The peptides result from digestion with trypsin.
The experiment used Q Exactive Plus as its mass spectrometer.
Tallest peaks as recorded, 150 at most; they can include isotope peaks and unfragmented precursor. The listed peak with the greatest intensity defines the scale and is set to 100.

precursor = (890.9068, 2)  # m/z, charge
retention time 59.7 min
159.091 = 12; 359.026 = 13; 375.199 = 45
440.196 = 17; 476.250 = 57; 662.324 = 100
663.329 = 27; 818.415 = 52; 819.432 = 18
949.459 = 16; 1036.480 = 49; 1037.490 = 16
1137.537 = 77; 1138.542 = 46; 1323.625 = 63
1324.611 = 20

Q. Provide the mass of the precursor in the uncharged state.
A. The calculation (m/z − 1.00728) × 2 returns 1779.799 Da.

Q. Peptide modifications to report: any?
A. None to report.

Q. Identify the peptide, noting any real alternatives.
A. GTNGQWTSMGVWTGNGK
Match confidence: secure, 99%

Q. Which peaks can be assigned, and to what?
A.
159.091 → Imm-W
375.199 → y4
440.196 → b5-H2O
476.250 → y5
662.324 → y6
663.329 → y6 M+1
818.415 → y8
949.459 → y9
1036.480 → y10
1037.490 → y10 M+1
1137.537 → y11
1138.542 → y11 M+1
1323.625 → y12

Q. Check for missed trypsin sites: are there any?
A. Zero.